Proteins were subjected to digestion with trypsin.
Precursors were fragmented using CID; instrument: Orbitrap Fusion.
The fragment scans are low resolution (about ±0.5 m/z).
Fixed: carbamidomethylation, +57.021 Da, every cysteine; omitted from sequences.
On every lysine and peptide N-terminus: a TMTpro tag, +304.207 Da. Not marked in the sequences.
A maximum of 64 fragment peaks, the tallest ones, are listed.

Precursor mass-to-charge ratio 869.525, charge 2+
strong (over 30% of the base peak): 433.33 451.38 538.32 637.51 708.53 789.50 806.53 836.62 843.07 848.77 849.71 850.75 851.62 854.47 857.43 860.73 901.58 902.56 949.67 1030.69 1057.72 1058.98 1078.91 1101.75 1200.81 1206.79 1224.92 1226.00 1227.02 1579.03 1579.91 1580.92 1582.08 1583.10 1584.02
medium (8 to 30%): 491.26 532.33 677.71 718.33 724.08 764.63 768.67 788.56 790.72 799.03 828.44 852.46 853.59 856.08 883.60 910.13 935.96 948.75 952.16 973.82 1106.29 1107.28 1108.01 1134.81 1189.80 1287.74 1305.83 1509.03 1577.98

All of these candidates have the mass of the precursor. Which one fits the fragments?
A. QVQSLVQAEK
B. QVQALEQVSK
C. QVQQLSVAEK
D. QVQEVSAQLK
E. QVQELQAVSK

E. Matched ions (b and y): 8 for A, 12 for B, 9 for C, 10 for D and 17 for E.

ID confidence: 0.99
Peak labels: 860.73 [parent-H2O(2+)]; 1200.81 [b8]; 451.38 [y1]; 538.32 [y2]; 1101.75 [b7]; 1030.69 [b6]; 902.56 [b5]; 836.62 [y5]; 637.51 [y3]; 1078.91 [y7]; 949.67 [y6]; 433.33 [b1]; 789.50 [b4]; 708.53 [y4]; 1206.79 [y8]; 532.33 [b2]; 1305.83 [y9]; 1189.80 [y8-NH3]; 1287.74 [b9]